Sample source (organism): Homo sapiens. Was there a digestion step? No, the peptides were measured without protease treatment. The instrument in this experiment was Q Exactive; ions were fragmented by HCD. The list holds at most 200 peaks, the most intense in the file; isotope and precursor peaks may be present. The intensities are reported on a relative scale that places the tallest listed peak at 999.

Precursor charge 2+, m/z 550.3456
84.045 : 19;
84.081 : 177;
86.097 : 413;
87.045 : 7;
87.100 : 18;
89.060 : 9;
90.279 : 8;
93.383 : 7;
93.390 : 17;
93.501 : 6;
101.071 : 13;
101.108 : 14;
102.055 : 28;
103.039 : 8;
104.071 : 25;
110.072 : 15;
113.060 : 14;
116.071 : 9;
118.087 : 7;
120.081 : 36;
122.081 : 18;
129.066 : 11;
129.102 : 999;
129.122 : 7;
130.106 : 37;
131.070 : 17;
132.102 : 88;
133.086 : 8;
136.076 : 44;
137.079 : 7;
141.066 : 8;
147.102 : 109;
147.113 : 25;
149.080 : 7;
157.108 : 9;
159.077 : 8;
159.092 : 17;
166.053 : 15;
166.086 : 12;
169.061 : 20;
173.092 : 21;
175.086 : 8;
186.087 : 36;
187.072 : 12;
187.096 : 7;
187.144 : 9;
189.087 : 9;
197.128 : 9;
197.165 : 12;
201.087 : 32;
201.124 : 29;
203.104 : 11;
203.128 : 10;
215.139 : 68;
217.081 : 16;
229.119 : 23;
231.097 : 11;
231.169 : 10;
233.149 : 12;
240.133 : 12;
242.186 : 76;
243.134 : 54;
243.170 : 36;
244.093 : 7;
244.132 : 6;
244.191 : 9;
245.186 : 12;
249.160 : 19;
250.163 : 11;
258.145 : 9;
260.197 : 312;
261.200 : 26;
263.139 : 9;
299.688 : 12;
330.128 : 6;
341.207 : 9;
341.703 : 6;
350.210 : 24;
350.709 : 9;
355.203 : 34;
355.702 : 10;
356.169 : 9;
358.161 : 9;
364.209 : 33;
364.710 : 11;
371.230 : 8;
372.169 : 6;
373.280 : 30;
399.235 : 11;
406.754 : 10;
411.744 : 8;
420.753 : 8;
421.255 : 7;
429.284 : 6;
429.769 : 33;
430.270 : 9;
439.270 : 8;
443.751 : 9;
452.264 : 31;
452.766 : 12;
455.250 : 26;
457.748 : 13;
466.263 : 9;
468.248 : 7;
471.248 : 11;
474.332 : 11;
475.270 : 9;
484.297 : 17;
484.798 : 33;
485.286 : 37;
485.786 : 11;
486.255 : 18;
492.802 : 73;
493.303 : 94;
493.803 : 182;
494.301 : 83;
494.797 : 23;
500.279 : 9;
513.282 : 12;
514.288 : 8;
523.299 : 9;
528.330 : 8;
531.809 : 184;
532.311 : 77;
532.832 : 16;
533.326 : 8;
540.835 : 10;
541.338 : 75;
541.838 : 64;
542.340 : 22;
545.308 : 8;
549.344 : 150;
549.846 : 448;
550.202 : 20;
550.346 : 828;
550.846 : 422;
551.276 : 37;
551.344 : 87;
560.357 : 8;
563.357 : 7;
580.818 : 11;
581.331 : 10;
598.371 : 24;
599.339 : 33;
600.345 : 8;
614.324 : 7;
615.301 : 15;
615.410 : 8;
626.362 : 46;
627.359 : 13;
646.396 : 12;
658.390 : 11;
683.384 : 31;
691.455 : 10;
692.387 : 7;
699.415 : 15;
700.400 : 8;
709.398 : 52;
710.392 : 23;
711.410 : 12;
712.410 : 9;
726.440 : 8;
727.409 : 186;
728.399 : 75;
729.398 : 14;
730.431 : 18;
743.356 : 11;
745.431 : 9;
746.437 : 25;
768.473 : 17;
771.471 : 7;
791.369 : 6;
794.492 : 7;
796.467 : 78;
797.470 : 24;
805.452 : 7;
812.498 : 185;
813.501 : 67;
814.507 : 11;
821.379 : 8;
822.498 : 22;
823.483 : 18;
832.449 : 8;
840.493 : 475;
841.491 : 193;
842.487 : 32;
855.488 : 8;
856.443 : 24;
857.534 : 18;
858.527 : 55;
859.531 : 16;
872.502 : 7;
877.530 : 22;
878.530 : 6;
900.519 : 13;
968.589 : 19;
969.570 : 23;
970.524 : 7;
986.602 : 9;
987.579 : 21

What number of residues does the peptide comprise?
9 residues in total.

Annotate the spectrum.
132.102: y1 +L, 260.197: y2 +K, 373.280: y3 +I, 474.332: y4 +T, 429.284: y7²⁺ +RNI, 986.602: y8 +E, 493.803: y8²⁺, 243.134: b2 +LE, 399.235: b3 +R, 513.282: b4 +N, 626.362: b5 +I, 727.409: b6 +T, 364.209: b6²⁺, 840.493: b7 +I, 420.753: b7²⁺, 968.589: b8 +K, 484.798: b8²⁺, 242.186: y2-H2O, 243.170: y2-NH3, 969.570: y8-NH3, 485.286: y8-NH3²⁺, 709.398: b6-H2O, 355.203: b6-H2O²⁺, 411.744: b7-H2O²⁺, 215.139: a2, 598.371: a5, 699.415: a6, 812.498: a7, 541.338: p-H2O²⁺, 550.346: p²⁺, 84.045: imm(E-H2O), 84.081: imm(K-NH3), 86.097: imm(L/I), 101.108: imm(K), 102.055: imm(E), 87.100: imm(L/I) isotope, 261.200: y2 isotope, 355.702: b6-H2O²⁺ isotope, 364.710: b6²⁺ isotope, 421.255: b7²⁺ isotope, 485.786: y8-NH3²⁺ isotope, 494.301: y8²⁺ isotope, 514.288: b4 isotope, 541.838: p-H2O²⁺ isotope, 542.340: p-H2O²⁺ 2nd isotope, 550.846: p²⁺ isotope, 551.344: p²⁺ 2nd isotope, 813.501: a7 isotope, 814.507: a7 2nd isotope, 841.491: b7 isotope, 842.487: b7 2nd isotope

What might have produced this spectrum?
LERNITIKL
Estimated confidence: very strong
Close rivals: none

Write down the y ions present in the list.
y1, y2, y3, y4, y7 and y8.

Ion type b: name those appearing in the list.
b2, b3, b4, b5, b6, b7 and b8.